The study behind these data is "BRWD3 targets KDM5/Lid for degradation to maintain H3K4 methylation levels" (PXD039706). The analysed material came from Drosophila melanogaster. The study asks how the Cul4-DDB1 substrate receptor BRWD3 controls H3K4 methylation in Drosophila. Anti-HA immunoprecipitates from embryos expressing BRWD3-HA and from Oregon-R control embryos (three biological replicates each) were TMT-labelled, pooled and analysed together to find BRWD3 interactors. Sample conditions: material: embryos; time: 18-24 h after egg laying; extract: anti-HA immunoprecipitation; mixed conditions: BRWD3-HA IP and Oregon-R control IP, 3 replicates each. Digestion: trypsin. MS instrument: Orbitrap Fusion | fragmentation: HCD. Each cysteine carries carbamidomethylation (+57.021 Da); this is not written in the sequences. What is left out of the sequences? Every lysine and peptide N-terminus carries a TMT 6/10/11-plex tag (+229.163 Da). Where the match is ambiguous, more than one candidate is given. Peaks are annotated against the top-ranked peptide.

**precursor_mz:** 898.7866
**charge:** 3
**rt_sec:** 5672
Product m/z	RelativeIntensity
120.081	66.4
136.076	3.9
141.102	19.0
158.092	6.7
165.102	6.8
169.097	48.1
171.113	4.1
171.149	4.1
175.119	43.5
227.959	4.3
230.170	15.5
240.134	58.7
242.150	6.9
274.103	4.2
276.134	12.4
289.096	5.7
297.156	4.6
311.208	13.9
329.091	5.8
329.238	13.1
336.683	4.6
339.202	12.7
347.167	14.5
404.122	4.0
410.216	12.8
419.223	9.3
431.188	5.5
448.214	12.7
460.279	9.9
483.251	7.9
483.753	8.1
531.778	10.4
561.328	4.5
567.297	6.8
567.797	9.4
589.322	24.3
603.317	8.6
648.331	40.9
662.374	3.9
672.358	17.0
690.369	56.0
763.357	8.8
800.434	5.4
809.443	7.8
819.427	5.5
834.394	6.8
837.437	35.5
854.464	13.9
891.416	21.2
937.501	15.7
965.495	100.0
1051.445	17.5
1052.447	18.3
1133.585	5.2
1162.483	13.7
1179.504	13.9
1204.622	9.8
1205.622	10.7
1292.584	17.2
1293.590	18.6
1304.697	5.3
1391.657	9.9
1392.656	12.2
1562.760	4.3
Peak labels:
imm(F): 120.081
int. PA-CO: 141.102
y1-NH3: 158.092
int. PA: 169.097
int. AV: 171.113
y1: 175.119
whole tag: 230.170
int. PAA: 240.134
int. LQ: 242.150
int. ADS: 274.103
int. FQ: 276.134
int. QC: 289.096
int. QPA: 297.156
b1: 329.238
int. PAAV: 339.202
y3: 347.167
int. CGAD: 404.122
y4-NH3: 431.188
y4: 448.214
b2: 460.279
a3: 561.328
b3: 589.322
y6: 648.331
a4: 662.374
b4-H2O: 672.358
b4: 690.369
y7: 763.357
a5: 809.443
b5-H2O: 819.427
y8: 834.394
b5: 837.437
y9: 891.416
a6: 937.501
b6: 965.495
y10: 1051.445
y10 isotope: 1052.447
b8: 1133.585
y11-NH3: 1162.483
y11: 1179.504
b9: 1204.622
b9 isotope: 1205.622
y12: 1292.584
y12 isotope: 1293.590
y13: 1391.657
y13 isotope: 1392.656
Call: VMETFQPAAVVLQCGADSLTGDR
Confidence: 99%
Modifications: only the fixed ones | Formula: C112[13C]4H189N30[15N]O38S2 | Mass error: +0.9 ppm | Neutral mass: 2693.338 Da